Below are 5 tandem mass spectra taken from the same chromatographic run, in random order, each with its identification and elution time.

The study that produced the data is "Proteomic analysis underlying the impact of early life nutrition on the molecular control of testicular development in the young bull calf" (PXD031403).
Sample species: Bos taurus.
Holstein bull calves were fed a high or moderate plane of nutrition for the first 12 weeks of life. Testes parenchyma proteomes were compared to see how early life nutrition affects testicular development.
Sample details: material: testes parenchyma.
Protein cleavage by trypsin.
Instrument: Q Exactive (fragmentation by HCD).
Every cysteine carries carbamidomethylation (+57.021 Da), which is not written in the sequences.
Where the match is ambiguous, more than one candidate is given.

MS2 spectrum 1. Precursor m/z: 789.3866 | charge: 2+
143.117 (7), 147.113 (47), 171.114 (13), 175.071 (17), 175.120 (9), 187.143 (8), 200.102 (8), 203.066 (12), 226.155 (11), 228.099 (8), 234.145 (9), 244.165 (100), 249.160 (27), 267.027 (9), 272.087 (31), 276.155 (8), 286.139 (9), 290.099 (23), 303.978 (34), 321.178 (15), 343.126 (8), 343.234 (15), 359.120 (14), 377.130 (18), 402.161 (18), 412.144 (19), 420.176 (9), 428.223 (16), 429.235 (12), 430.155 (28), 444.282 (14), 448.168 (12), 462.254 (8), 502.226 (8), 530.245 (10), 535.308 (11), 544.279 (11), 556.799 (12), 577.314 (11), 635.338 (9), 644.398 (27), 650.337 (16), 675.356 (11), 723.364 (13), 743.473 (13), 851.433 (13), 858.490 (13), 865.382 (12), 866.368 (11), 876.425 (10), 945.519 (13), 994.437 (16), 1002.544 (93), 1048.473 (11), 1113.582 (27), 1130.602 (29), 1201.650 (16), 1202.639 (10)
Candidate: SSDSAQGSDVSLTVPK
Certainty: 99%
Next best: none
Peak labels: y2+ = 244.165, y10+ = 1002.544, y1+ = 147.113, b3-H2O+ = 272.087, y11+ = 1130.602, b5-H2O+ = 430.155, y11-NH3+ = 1113.582, y6+ = 644.398, b3+ = 290.099, DSAQ internal = 402.161, b4+ = 377.130, b2+ = 175.071, y12+ = 1201.650, y3+ = 343.234, b4-H2O+ = 359.120, y4+ = 444.282, y9+ = 945.519, y8+ = 858.490, y7+ = 743.473, SD internal = 203.066, y11-H2O++ = 556.799, b5+ = 448.168, y2-H2O+ = 226.155, a5+ = 420.176, AQ internal = 200.102
RT: 45.2 min

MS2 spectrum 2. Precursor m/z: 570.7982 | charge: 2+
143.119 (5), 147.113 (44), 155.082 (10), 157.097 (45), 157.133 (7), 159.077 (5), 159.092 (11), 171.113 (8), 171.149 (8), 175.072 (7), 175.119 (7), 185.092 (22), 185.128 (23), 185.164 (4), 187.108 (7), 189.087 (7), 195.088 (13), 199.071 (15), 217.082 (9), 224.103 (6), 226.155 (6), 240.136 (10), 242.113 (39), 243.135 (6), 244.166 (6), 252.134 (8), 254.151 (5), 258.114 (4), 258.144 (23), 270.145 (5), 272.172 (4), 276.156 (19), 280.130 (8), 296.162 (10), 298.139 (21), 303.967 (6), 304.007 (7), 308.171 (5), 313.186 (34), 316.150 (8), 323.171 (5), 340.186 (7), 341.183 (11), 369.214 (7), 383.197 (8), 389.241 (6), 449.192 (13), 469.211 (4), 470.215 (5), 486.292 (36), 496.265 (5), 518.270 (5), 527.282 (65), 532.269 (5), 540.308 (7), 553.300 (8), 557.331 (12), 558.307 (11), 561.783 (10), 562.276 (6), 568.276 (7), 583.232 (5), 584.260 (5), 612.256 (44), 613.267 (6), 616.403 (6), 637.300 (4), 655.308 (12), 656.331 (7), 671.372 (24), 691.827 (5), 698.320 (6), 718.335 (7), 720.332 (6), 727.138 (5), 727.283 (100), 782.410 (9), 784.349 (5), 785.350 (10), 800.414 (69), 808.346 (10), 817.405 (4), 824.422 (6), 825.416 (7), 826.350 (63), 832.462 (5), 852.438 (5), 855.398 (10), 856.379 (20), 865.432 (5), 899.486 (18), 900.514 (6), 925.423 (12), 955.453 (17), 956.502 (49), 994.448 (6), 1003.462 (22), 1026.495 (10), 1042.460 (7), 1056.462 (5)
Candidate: SPGVENAPIEK
Certainty: 99%
Next best: none
Peak labels: y7+ = 800.414, y10++ = 527.282, y9+ = 956.502, a2+ = 157.097, y1+ = 147.113, b3+ = 242.113, y4+ = 486.292, a4+ = 313.186, y6+ = 671.372, y2-H2O+ = 258.144, b2+ = 185.092, y2+ = 276.156, y8+ = 899.486, y5+ = 557.331, b7+ = 655.308, b4+ = 341.183, PG internal = 155.082, y7-H2O+ = 782.410, y5-NH3+ = 540.308, PIE internal = 340.186, PGVENA internal = 568.276, b3-H2O+ = 224.103, IE internal = 243.135, y3+ = 389.241, b4-H2O+ = 323.171, PGV internal = 254.151, b9+ = 865.432, b6+ = 584.260, y10-H2O++ = 518.270, b7-H2O+ = 637.300
RT: 29.8 min

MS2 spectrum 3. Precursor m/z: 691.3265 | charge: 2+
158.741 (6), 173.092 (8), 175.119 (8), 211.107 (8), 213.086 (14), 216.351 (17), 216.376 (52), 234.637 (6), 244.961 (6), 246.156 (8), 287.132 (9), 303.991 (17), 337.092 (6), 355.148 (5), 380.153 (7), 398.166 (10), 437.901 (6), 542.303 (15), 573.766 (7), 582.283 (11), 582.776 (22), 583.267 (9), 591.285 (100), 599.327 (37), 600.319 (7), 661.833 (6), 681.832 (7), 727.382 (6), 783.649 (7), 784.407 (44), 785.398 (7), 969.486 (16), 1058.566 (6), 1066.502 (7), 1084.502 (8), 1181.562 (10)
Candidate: EAPDGQGQGPQAAR
Certainty: 99%
Next best: none
Peak labels: y12++ = 591.285, y8+ = 784.407, y6+ = 599.327, y12-NH3++ = 582.776, y10+ = 969.486, y5+ = 542.303, PD internal = 213.086, y12-H2O++ = 582.283, PDGQ internal = 398.166, y12+ = 1181.562, y2+ = 246.156, a2+ = 173.092, y11+ = 1084.502, y1+ = 175.119, y11-H2O+ = 1066.502, y7+ = 727.382
RT: 16.9 min

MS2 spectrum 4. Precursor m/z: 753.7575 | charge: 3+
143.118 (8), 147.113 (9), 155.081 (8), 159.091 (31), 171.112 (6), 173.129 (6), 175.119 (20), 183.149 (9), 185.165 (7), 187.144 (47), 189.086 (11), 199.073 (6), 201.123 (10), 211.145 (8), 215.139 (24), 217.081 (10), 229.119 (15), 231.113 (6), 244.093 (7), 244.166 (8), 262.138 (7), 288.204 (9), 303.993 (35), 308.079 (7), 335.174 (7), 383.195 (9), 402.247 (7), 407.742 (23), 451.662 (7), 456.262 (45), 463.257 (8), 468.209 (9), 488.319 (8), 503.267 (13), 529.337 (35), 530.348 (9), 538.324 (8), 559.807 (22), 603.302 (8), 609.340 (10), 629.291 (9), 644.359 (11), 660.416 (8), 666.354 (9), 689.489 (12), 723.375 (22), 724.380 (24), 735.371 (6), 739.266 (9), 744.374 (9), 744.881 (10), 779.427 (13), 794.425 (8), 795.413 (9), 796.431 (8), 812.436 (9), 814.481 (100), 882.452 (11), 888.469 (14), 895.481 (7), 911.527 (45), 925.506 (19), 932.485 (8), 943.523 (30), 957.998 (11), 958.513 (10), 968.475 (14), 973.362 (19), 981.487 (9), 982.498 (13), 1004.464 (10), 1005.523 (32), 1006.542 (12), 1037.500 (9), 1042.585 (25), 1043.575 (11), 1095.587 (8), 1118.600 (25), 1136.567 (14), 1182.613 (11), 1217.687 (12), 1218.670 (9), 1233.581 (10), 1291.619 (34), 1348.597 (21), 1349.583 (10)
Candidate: VPVIEPSGPELVVEPGTAVTLR
Certainty: 99%
Next best: none
Peak labels: y8+ = 814.481, b10+ = 1005.523, y9+ = 943.523, y10+ = 1042.585, b11+ = 1118.600, y8++ = 407.742, y1+ = 175.119, y9-H2O+ = 925.506, b8+ = 779.427, b12+ = 1217.687, VEPG internal = 383.195, PSGPE internal = 468.209, y2+ = 288.204, y6+ = 660.416, y9-H2O++ = 463.257, y4+ = 488.319, b5+ = 538.324
RT: 93.8 min

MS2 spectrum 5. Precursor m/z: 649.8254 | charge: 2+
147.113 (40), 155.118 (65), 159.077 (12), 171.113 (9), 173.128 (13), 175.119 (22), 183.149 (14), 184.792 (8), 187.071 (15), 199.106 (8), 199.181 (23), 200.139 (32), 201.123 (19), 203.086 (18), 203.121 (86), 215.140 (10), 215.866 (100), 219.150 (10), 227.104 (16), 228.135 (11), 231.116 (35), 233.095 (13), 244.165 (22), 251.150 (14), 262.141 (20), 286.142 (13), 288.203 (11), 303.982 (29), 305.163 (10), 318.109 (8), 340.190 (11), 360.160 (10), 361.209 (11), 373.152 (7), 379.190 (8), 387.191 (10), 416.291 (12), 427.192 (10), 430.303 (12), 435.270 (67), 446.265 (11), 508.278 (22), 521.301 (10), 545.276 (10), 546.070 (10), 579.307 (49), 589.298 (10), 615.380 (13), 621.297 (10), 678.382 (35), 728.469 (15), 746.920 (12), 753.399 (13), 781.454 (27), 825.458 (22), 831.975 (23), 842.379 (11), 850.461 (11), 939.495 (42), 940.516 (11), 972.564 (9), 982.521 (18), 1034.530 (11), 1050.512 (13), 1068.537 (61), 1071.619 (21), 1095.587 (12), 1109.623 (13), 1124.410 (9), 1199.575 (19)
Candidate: VMENFVAFVDK
Certainty: 99%
Next best: none
Peak labels: a2+ = 203.121, y9+ = 1068.537, y5+ = 579.307, y8+ = 939.495, y1+ = 147.113, y6+ = 678.382, b2+ = 231.116, y7+ = 825.458, y4+ = 508.278, y2+ = 262.141, y10+ = 1199.575, y9-H2O+ = 1050.512, y3+ = 361.209, b3+ = 360.160
RT: 95.5 min